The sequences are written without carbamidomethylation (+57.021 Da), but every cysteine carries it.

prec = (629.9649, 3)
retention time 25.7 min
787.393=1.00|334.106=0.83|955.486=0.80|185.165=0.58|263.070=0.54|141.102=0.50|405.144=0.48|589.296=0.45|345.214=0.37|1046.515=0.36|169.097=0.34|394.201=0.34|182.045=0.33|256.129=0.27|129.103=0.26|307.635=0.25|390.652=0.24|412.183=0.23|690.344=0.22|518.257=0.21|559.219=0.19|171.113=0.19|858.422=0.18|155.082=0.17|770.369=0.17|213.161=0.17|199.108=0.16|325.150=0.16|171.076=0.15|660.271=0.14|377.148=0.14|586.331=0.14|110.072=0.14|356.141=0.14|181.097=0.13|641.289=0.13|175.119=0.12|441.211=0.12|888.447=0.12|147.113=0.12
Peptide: DM(+15.99)AAPGTSSVPAPTAGNAEK
Posterior probability: 99%
Mass error: +2.6 ppm
Protein: Probable ATP-dependent RNA helicase DDX46 (DDX46, Q7L014)
Position in protein: 829-848
Measured neutral mass: 1886.873 Da
Residues whose order the peaks leave open: D1-M2, P5-G6, S8-V10, P11-A12, G16-E19
Fragment assignments:
147.11  y1
518.26  y5
589.30  y6
690.34  y7
787.39  y8
394.20  y8 2+
955.49  y10
263.07  b2
334.11  b3
405.14  b4
559.22  b6
660.27  b7
129.10  y1-H2O
770.37  y8-NH3
377.15  a4
141.10  int AP-CO
155.08  int PG
169.10  int AP
171.11  int PT-CO
181.10  int PT-H2O
199.11  int PT
256.13  int PGT
441.21  int PTAGN

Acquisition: The specimen is from Homo sapiens. Sample conditions: strain: primary human umbilical vein endothelial cells (HUVEC); material: cells; extract: nuclear protein fraction; treatment: untreated control; method: Q Exactive, data-dependent label-free. Enzymatic digestion was performed using trypsin. Fragmentation mode: HCD.